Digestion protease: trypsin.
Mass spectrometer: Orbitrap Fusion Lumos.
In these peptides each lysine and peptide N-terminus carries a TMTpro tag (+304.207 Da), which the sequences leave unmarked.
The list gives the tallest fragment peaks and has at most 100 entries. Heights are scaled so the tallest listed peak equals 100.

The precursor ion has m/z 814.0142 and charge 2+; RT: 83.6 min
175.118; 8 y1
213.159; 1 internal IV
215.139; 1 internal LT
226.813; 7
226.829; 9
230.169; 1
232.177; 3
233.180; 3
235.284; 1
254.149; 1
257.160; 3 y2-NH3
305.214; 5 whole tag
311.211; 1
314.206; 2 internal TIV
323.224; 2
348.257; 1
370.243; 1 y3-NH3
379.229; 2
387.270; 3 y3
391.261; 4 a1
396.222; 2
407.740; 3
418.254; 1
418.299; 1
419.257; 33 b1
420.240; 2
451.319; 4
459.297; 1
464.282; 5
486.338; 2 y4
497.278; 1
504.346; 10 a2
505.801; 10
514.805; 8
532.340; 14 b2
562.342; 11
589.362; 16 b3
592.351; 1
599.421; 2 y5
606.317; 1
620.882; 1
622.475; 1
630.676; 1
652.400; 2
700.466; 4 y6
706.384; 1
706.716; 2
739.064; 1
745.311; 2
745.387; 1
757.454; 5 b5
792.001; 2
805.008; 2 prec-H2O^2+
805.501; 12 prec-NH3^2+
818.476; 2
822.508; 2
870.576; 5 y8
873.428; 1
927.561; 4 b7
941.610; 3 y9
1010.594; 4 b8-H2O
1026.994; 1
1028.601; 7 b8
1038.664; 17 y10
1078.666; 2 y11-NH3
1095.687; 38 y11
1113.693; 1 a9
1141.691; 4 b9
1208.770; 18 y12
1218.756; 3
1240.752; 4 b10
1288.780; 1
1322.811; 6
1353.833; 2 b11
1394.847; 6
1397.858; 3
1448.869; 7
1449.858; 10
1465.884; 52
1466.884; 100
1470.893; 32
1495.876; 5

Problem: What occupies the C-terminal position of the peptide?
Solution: R, arginine.

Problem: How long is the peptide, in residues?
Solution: Residue count: 13.

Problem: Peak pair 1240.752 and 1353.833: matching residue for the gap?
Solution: The match is leucine or isoleucine (L/I): gap 113.081, residue mass 113.084.

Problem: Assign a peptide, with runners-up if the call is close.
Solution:
1) NIGPAGLTIVIVR - 99%

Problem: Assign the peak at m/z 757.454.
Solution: The m/z 757.454 peak is b5, meaning the first 5 residues (NIGPA), charge 1+.

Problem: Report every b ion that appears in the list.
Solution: b1, b2, b3, b5, b7, b8, b9, b10 and b11.

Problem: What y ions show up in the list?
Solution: y1, y3, y4, y5, y6, y8, y9, y10, y11 and y12.